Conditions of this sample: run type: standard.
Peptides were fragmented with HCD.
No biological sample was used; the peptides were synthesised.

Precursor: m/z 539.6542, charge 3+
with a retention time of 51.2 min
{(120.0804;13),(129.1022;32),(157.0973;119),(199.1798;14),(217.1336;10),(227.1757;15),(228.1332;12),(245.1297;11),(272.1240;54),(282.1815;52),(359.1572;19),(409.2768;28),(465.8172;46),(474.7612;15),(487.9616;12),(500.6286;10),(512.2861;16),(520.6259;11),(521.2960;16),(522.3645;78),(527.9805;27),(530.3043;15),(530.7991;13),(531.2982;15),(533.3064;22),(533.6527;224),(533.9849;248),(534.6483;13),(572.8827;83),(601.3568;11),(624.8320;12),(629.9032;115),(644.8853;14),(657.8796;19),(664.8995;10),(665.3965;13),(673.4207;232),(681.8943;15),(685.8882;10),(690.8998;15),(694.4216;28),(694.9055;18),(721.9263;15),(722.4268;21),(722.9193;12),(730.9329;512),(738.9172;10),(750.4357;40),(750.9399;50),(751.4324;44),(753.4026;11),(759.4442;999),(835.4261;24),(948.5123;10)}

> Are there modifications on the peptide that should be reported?
Modifications to report: none.

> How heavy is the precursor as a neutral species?
In daltons, 1615.941, from (m/z − 1.00728) × 3.

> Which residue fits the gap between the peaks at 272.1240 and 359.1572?
The step is 87.0332; serine (S) has residue mass 87.0320 and matches it.

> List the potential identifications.
VGDSNTLIFIRILR
Probability correct: 99%

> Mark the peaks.
409.2768: y6++ | 465.8172: y7++ | 522.3645: y8++ | 572.8827: y9++ | 629.9032: y10++ | 673.4207: y11++ | 730.9329: y12++ | 759.4442: y13++ | 157.0973: b2 | 272.1240: b3 | 359.1572: b4 | 721.9263: b13++ | 722.4268: y12-NH3++ | 750.4357: y13-H2O++ | 129.1022: a2 | 533.6527: p-H2O+++ | 533.9849: p-NH3+++ | 199.1798: LI-CO internal | 227.1757: LI internal | 120.0804: imm. F | 750.9399: y13-H2O++ 13C